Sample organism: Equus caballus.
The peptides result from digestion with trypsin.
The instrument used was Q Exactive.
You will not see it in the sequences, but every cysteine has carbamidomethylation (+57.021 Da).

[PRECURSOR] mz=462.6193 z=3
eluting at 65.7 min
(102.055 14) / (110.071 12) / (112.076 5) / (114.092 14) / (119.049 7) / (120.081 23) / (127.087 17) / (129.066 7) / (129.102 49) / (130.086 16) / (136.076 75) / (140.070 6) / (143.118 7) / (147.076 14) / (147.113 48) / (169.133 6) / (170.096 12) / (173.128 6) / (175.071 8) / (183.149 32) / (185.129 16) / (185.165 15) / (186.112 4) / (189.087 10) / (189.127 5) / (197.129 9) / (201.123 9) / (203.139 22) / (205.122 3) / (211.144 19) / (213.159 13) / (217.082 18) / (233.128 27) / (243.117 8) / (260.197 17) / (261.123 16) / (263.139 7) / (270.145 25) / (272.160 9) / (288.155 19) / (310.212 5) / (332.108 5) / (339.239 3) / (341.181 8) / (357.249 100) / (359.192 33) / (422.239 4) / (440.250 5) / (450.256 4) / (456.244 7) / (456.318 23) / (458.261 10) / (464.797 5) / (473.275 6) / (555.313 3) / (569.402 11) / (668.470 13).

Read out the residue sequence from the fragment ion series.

Precursor (3+) at m/z 462.6193: neutral mass 1384.836 Da.

Beginning at water plus a proton (19.018), read the y ions from the C-terminus:
y1 147.113: +128.095 = K
y2 260.197: +113.084 = L/I
y3 357.249: +97.052 = P
y4 456.318: +99.069 = V
y5 569.402: +113.084 = L/I
y6 668.470: +99.068 = V
From the final y ion to the full peptide (MH+): 717.37 = a gap that this step does not resolve

b-ion series, N-terminus onward, starting at 1.007 (a proton):
b2 175.071: +174.064 = possibly S + S
b3 288.155: +113.084 = L/I
b4 359.192: +71.037 = A
b5 458.261: +99.069 = V
b6 555.313: +97.052 = P

b 555.313 plus y 668.470 differs from the neutral mass plus two protons by 163.07 = Y

Partial sequence: {174.064}LAVPYVLVPLK. L stands for leucine or isoleucine, which have the same mass.

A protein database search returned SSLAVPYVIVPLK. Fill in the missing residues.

174.064: SS, 174.064 by calculation
Total: 1384.833 Da calculated, 1384.836 Da from the precursor.

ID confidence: secure
Peaks accounted for: y1-H2O = 129.102, y1-NH3 = 130.086, imm Y = 136.076, a2 = 147.076, y1 = 147.113, internal VP-CO = 169.133, internal SL-CO = 173.128, b2 = 175.071, internal PL-CO = 183.149, internal LA = 185.129, internal VI-CO = 185.165, internal VP = 197.129, internal SL = 201.123, internal PL = 211.144, internal VI = 213.159, internal PY-CO = 233.128, y2 = 260.197, internal PY = 261.123, internal YV = 263.139, b3-H2O = 270.145, internal SLA = 272.160, b3 = 288.155, internal IVP = 310.212, y3-H2O = 339.239, b4-H2O = 341.181, y3 = 357.249, b4 = 359.192, b5-H2O = 440.250, y4 = 456.318, b5 = 458.261, y8++ = 464.797, internal PYVI = 473.275, b6 = 555.313, y5 = 569.402, y6 = 668.470